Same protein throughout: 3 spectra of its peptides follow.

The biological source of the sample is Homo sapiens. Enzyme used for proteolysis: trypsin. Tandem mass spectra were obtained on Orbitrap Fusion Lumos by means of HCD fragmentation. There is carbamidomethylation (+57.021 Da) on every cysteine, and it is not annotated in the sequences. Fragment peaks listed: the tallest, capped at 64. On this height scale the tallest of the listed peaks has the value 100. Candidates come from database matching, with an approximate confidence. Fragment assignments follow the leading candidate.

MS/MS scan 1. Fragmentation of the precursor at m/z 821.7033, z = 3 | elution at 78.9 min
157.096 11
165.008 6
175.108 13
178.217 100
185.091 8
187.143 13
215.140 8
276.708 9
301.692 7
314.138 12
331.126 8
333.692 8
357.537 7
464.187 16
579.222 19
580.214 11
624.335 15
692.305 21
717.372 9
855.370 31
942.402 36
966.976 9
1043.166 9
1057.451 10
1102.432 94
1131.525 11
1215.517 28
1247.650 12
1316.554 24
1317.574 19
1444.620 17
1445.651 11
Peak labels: 579.222 y4; 692.305 y5 +L; 855.370 y6 +Y; 942.402 y7 +S; 1102.432 y8 +C; 1215.517 y9 +I; 1316.554 y10 +T; 1444.620 y11 +Q; 185.091 b2-H2O; 314.138 b3-H2O; 175.108 a2; 187.143 internal-TI-CO; 215.140 internal-TI; 331.126 internal-ESN
Candidate sequences:
* TTESNIMK(+114.04)QTICSYLDCER (0.99)

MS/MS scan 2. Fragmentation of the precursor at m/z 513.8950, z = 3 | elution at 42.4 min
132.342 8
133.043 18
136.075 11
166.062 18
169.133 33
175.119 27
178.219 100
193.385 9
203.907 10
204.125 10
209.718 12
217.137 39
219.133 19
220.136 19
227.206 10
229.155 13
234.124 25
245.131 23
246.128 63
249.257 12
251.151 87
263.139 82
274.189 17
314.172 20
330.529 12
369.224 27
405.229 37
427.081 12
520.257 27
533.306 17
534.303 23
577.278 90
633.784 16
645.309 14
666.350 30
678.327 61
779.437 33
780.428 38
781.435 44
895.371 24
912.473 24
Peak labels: 175.119 y1 +R; 274.189 y2 +V; 405.229 y3 +M; 520.257 y4 +D; 577.278 y5 +G; 678.327 y6 +T; 895.371 y8 +GC; 633.784 y10 2+ +K(+114.04)E; 645.309 b4; 133.043 a1; 246.128 a2
Candidate sequences:
* CLK(+114.04)EGCTGDMVR (0.99)

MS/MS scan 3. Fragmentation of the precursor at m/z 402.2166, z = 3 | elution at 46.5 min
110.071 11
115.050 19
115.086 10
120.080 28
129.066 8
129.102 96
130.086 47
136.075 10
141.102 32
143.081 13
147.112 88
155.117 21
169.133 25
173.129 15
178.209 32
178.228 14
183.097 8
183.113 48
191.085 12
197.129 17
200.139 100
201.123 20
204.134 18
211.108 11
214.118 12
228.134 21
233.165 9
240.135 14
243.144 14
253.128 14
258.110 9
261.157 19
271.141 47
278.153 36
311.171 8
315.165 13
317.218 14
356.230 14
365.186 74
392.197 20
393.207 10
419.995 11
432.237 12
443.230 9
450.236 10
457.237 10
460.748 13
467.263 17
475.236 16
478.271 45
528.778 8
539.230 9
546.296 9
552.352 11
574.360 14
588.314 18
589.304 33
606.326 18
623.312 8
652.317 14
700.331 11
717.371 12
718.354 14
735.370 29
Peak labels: 147.112 y1 +K; 278.153 y2 +M; 365.186 y3 +S; 183.097 y3 2+; 478.271 y4 +L; 606.326 y5 +Q; 735.370 y6 +E; 228.134 b2 +NL; 129.102 y1-H2O; 130.086 y1-NH3; 588.314 y5-H2O; 589.304 y5-NH3; 717.371 y6-H2O; 718.354 y6-NH3; 211.108 b2-NH3; 200.139 a2
Candidate sequences:
* NLK(+114.04)EQLSMK (0.99)

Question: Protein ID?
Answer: E3 ubiquitin-protein ligase DZIP3 (DZIP3, Q86Y13).

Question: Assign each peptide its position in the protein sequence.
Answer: TTESNIMKQTICSYLDCER (241-259), CLKEGCTGDMVR (313-324), NLKEQLSMK (822-830).

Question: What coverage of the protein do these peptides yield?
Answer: 3% of the protein: 40 of 1208 residues.